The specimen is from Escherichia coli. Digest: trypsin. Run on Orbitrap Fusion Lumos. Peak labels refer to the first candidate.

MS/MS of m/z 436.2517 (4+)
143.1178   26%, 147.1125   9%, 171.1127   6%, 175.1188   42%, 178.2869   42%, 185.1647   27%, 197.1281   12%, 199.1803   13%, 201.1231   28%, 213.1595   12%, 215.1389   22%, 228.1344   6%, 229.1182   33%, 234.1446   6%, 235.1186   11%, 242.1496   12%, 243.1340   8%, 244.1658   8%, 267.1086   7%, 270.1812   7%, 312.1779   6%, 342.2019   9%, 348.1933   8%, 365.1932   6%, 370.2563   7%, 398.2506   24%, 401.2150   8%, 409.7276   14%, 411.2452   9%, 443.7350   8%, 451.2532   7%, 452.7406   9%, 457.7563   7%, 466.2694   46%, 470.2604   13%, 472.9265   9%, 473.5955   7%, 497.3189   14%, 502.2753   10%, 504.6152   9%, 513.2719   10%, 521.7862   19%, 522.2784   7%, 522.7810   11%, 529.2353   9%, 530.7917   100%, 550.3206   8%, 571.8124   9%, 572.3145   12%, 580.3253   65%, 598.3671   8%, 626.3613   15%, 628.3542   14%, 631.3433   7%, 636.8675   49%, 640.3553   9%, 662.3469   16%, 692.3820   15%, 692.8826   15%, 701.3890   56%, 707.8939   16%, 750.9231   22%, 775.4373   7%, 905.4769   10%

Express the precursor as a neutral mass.
From (m/z − 1.00728) × 4 we get 1740.978 Da.

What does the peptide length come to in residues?
15 residues in total.

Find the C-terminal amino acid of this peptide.
R (arginine).

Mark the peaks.
143.1178	int(GL-CO)
171.1127	int(GL)
175.1188	y1
185.1647	int(LV-CO)
201.1231	int(VE-CO)
213.1595	int(LV)
215.1389	int(EL-CO)
228.1344	int(IN)
229.1182	int(VE)
242.1496	b3
243.1340	int(EL)
270.1812	int(GLV)
342.2019	int(LVE)
365.1932	int(INH)
401.2150	y6-NH3 2+
409.7276	y6 2+
451.2532	y3-NH3
457.7563	y7-NH3 2+
466.2694	y7 2+
470.2604	b5
521.7862	y8-H2O 2+
522.2784	y8-NH3 2+
530.7917	y8 2+
550.3206	y4-NH3
571.8124	y9-NH3 2+
572.3145	y9-NH3 2+ M+1
580.3253	y9 2+
628.3542	y10-NH3 2+
636.8675	y10 2+
692.3820	y11-H2O 2+
692.8826	y11-H2O 2+ M+1
701.3890	y11 2+
750.9231	y12 2+
775.4373	b14-H2O 2+

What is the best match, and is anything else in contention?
{"AGLVELVEINHVHRR": "99%"}

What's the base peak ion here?
m/z 530.7917 is identified as y8 2+, representing the last 8 residues (EINHVHRR), charge 2+.